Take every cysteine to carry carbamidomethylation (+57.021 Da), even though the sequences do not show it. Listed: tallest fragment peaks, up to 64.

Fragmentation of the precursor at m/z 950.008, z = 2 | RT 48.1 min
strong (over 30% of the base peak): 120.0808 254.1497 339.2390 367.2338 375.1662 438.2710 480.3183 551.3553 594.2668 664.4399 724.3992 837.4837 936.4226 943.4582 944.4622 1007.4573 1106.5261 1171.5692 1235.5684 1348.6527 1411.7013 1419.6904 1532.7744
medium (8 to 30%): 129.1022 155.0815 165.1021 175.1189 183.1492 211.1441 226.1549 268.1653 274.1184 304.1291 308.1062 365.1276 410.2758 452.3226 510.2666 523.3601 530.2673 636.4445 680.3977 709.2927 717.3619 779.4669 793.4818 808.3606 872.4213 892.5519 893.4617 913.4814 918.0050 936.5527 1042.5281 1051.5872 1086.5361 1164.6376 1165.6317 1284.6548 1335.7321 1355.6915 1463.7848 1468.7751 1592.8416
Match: LPGVLAIEVAQVDAM[Oxidation]SGGR (0.99)
Modifications: oxidation on M15 | Molecular formula: C81H139N23O27S | Theoretical neutral mass: 1897.9931 Da | Bond coverage: 14 of 18 | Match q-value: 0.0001 | Source protein: LLM class F420-dependent oxidoreductase (C0Q91_05045, A0A2A2UGT0) | Protein's organism: Streptomyces albidoflavus | Observed mass: 1898.001 Da | Residues the ladder does not order: A14-G18
Ions assigned:
y(1) +R	175.1189
y(6)	594.2668
y(7) +D	709.2927
y(8) +V	808.3606
y(9) +Q	936.4226
y(10) +A	1007.4573
y(11) +V	1106.5261
y(12) +E	1235.5684
y(13) +I	1348.6527
y(14) +A	1419.6904
y(15) +L	1532.7744
y(18) 2+ +PGV	893.4617
b(2) +LP	211.1441
b(3) +G	268.1653
b(4) +V	367.2338
b(5) +L	480.3183
b(6) +A	551.3553
b(7) +I	664.4399
b(8) +E	793.4818
b(9) +V	892.5519
y(6)-CH4SO	530.2673
y(9)-CH4SO	872.4213
y(10)-CH4SO	943.4582
y(11)-CH4SO	1042.5281
y(12)-CH4SO	1171.5692
y(13)-CH4SO	1284.6548
y(14)-CH4SO	1355.6915
y(15)-CH4SO	1468.7751
b(16)-H2O	1592.8416
a(2)	183.1492
a(4)	339.2390
a(5)	452.3226
a(6)	523.3601
a(7)	636.4445
parent-CH4SO 2+	918.0050
PG internal	155.0815
PGV internal	254.1497
PGVLA internal	438.2710
y(10)-CH4SO M+1	944.4622
Likely also present: FCGAEGLNNVITLSTFR, charge 2, m/z 949.97; its peaks: b(2) 308.1062, b(3) 365.1276, y(4) 510.2666, y(6) 724.3992, y(7) 837.4837, y(8) 936.5527, y(10) 1164.6376, y(13) 1463.7848

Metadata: Proteins were cut into peptides with trypsin. Instrument used: Orbitrap Exploris 480. Fragmentation used: HCD.